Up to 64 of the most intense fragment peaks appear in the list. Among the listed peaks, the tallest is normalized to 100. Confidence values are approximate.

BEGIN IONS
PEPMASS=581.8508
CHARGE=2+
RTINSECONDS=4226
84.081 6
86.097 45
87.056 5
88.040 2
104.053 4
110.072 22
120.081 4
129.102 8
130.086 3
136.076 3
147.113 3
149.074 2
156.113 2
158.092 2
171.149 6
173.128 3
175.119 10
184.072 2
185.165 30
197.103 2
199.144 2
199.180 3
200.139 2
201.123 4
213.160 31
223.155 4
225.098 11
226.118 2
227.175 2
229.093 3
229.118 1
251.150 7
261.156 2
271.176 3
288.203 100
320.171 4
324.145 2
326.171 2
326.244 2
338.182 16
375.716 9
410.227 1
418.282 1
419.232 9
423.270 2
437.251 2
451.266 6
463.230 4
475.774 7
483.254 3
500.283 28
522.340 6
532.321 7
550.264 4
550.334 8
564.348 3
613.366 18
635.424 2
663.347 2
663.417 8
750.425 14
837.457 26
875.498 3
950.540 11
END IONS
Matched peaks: 175.119 is y1 +R; 288.203 is y2 +L; 500.283 is y4 +PD; 613.366 is y5 +L; 750.425 is y6 +H; 375.716 is y6++; 837.457 is y7 +S; 419.232 is y7++; 950.540 is y8 +I; 475.774 is y8++; 532.321 is y9++ +L; 213.160 is b2 +VL; 326.244 is b3 +I; 550.334 is b5 +SH; 663.417 is b6 +L; 875.498 is b8 +PD; 158.092 is y1-NH3; 271.176 is y2-NH3; 483.254 is y4-NH3; 410.227 is y7-H2O++; 185.165 is a2; 522.340 is a5; 635.424 is a6; 173.128 is IS-CO internal; 197.103 is SH-CO internal; 199.180 is LI-CO internal; 201.123 is IS internal; 223.155 is HL-CO internal; 225.098 is SH internal; 227.175 is LI internal; 229.118 is DL internal; 251.150 is HL internal; 320.171 is ISH-H2O internal; 326.171 is LPD internal; 338.182 is ISH internal; 451.266 is LISH internal; 463.230 is HLPD internal; 86.097 is immonium L/I; 88.040 is immonium D; 110.072 is immonium H
Call: VLISHLPDLR
Match confidence: 99%
Alternative assignments: none close
Mods: none | Mass error: +0.0 ppm | Cleavages seen: 8 of 9 | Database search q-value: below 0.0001 | Organism: Dicentrarchus labrax

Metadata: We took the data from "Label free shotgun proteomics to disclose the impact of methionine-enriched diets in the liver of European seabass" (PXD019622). The material is from Dicentrarchus labrax. Sample details: material: liver; time: 85 days of feeding. Peptides were generated by digestion with trypsin. MS instrument: Q Exactive.